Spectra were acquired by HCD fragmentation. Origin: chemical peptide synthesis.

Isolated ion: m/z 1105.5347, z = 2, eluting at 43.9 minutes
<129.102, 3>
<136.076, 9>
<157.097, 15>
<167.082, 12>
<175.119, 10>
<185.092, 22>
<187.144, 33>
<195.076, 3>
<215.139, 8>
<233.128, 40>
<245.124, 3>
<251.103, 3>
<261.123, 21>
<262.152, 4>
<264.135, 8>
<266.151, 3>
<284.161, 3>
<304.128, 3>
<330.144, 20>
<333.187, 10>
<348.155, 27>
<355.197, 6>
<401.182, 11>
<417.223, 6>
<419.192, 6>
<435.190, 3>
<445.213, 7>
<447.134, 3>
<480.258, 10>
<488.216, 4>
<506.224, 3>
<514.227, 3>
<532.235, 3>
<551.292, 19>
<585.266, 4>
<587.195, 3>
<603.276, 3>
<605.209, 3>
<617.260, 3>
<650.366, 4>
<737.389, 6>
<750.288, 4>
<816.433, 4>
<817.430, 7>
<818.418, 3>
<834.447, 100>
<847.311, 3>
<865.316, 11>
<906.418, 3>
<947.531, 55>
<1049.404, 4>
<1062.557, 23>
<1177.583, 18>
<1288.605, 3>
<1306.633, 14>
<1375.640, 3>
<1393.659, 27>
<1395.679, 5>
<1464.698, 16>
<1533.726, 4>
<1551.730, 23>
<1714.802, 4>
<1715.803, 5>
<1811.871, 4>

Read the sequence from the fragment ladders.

The precursor ion at m/z 1105.5347 carries charge 2+, so its neutral mass is 2209.055 Da.

y ions, from the C-terminus, starting at water plus a proton (19.018):
y1 175.119: +156.101 = R
y2 262.152: +87.033 = S
y3 333.187: +71.035 = A
y4 480.258: +147.071 = F
y5 551.292: +71.034 = A
y6 650.366: +99.074 = V
y7 737.389: +87.023 = S
y8 834.447: +97.058 = P
y9 947.531: +113.084 = L/I
y10 1062.557: +115.026 = D
y11 1177.583: +115.026 = D
y12 1306.633: +129.050 = E
y13 1393.659: +87.026 = S
y14 1464.698: +71.039 = A
y15 1551.730: +87.032 = S
y16 1714.802: +163.072 = Y
From the final y ion to the full peptide (MH+): 495.26 = a gap, not read here

What the steps support is <gap 495.26>YSASEDDLPSVAFASR; they leave the rest open. I and L are not distinguished.

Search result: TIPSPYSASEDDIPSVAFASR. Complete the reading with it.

The gap of 495.26 is TIPSP, calculated 495.269.
The peptide's calculated mass is 2209.054 Da.

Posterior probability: 0.99
Assigned peaks: 136.08 -> imm Y, 157.10 -> int PS-CO, 167.08 -> int PS-H2O, 175.12 -> y1, 185.09 -> int PS, 187.14 -> a2, 215.14 -> b2, 233.13 -> int PY-CO, 245.12 -> y2-NH3, 251.10 -> int YS, 261.12 -> int PY, 262.15 -> y2, 266.15 -> int PSV-H2O, 284.16 -> int PSV, 330.14 -> int SPY-H2O, 333.19 -> y3, 348.16 -> int SPY, 355.20 -> int PSVA, 419.19 -> int PYSA, 435.19 -> int SPYS, 447.13 -> int SEDD, 480.26 -> y4, 506.22 -> int PYSAS, 551.29 -> y5, 603.28 -> int PSPYSA, 650.37 -> y6, 737.39 -> y7, 816.43 -> y8-H2O, 817.43 -> y8-NH3, 834.45 -> y8, 906.42 -> y17++, 947.53 -> y9, 1062.56 -> y10, 1177.58 -> y11, 1288.61 -> y12-H2O, 1306.63 -> y12, 1375.64 -> y13-H2O, 1393.66 -> y13, 1464.70 -> y14, 1533.73 -> y15-H2O, 1551.73 -> y15, 1714.80 -> y16, 1715.80 -> y16 iso1